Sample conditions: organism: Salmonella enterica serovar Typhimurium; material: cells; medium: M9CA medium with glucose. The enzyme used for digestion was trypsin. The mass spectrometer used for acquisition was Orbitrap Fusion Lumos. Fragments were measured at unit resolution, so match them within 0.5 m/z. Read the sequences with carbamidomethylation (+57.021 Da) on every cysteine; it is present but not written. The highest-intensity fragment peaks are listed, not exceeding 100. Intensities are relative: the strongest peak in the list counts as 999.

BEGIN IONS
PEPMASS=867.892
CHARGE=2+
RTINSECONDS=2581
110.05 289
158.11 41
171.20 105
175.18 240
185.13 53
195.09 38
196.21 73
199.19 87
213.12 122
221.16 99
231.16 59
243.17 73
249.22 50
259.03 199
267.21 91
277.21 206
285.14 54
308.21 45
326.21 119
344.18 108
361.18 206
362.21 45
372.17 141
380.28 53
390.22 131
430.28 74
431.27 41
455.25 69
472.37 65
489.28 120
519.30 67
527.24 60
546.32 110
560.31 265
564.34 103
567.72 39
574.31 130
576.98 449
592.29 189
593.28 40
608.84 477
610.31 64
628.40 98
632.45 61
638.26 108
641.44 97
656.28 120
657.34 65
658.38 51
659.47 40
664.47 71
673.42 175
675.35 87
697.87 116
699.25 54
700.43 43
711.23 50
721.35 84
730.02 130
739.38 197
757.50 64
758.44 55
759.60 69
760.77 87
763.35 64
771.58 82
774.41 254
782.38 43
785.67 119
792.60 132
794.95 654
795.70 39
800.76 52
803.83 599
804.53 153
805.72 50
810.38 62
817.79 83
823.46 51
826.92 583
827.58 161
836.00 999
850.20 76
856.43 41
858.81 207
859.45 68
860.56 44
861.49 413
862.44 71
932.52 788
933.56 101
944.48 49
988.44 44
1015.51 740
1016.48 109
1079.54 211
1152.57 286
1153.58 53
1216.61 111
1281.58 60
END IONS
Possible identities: {"EM(+15.99)LEHM(+15.99)ASTLAQGER": "99%"}
Modifications: oxidation on M2 and oxidation on M6 | Theoretical neutral mass: 1733.7713 Da | Intensity explained: 42% | Cleavages seen: 13 of 14 | Observed mass: 1733.769 Da
Peak identities: {"y9": 932.52, "y14²⁺": 803.83, "y11²⁺": 608.84, "y8": 861.49, "imm(H)": 110.05, "y5": 560.31, "y7": 774.41, "y1": 175.18, "y10": 1079.54, "precursor-H2O²⁺": 858.81, "y3": 361.18, "b2": 277.21, "b2-H2O": 259.03, "y6": 673.42, "b3-H2O": 372.17, "b3": 390.22, "y13²⁺": 730.02, "y4": 489.28, "b5": 656.28, "y11": 1216.61, "b5-H2O": 638.26, "y3-NH3": 344.18, "y9+i": 933.56, "a5": 628.40, "y8+i": 862.44, "b4": 519.30, "b5+i": 657.34, "y7-NH3": 757.50, "a2": 249.22, "y1-NH3": 158.11, "b7-H2O": 856.43}